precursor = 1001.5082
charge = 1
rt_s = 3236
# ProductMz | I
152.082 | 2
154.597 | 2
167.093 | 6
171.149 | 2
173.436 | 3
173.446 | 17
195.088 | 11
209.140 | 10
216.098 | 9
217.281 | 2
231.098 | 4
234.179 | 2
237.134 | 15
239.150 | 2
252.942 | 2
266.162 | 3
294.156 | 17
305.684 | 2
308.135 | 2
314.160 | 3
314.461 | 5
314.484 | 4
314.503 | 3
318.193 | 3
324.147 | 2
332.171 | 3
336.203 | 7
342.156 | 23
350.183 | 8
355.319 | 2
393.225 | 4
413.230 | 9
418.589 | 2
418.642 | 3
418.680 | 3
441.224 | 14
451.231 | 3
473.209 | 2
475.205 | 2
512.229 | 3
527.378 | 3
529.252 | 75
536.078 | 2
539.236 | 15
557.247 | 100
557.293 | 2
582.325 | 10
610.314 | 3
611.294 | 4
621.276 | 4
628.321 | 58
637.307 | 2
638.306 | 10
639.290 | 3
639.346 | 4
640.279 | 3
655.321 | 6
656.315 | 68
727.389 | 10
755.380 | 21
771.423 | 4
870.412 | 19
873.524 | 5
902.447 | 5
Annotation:
582.325,y5
639.346,y6
216.098,b2
557.247,b5
656.315,b6
755.380,b7
870.412,b8
539.236,b5-H2O
638.306,b6-H2O
639.290,b6-NH3
529.252,a5
628.321,a6
727.389,a7
294.156,int. GHV
336.203,int. HVV
342.156,int. FGH
393.225,int. GHVV
441.224,int. FGHV
451.231,int. HVVD
Peptide: SQFGHVVDI (99%)
PTMs: none; Formula: C45H68N12O14; Theoretical neutral mass: 1000.4978 Da; Mass error: +3.1 ppm; Bond coverage: 7 of 8; Source protein: U2 small nuclear ribonucleoprotein B'' (SNRPB2, P08579); Position in protein: 32-40

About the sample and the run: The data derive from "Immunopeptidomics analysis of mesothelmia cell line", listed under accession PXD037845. Material from Homo sapiens was analysed. Digestion enzyme: none used. Acquisition was done on Orbitrap Fusion.